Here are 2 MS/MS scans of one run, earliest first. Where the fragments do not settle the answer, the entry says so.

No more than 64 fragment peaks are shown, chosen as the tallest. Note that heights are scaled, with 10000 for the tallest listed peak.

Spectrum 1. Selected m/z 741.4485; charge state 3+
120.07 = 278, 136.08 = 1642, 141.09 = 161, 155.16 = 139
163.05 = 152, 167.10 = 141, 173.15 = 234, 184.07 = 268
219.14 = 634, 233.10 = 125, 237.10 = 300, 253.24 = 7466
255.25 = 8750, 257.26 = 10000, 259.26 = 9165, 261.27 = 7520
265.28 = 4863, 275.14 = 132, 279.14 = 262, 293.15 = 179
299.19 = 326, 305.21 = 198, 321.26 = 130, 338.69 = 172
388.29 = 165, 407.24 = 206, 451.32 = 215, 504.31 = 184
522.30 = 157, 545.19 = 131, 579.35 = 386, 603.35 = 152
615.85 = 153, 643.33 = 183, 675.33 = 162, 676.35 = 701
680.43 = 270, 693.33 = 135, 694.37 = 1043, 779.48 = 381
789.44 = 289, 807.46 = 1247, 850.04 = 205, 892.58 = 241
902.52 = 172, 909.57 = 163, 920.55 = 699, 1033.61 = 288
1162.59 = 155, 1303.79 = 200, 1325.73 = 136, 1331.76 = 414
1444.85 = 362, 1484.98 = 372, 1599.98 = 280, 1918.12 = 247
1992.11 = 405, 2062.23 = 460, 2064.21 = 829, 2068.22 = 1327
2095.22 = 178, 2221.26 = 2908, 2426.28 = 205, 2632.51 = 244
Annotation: none made
Best candidate: unassigned

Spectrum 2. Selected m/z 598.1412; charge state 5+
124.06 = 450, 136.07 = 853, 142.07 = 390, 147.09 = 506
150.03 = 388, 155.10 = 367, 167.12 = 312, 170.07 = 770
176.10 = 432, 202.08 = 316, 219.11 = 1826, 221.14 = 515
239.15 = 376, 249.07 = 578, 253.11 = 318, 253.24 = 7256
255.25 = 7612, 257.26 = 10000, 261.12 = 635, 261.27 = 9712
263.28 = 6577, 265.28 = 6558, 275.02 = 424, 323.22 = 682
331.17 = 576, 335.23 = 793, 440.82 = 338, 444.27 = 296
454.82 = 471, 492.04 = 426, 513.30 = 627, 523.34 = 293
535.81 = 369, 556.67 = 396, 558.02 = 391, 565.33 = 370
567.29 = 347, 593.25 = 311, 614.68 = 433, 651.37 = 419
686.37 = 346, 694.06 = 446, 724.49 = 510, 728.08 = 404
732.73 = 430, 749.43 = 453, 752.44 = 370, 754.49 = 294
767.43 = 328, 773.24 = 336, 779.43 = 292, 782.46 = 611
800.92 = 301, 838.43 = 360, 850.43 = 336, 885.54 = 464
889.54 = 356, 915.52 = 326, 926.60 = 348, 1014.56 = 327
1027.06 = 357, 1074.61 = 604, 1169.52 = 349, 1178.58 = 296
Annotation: none made
Best candidate: unidentified

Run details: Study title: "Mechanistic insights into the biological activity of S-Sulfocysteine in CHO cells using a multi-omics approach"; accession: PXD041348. The analysed material came from Cricetulus griseus. Recorded for this sample: run type: fraction series; strain: CHO-K1 GS; material: cells; extract: tryptic peptides, high pH reversed-phase fraction; fraction: fraction 4. Protease for the digest: trypsin. The instrument used was timsTOF Pro.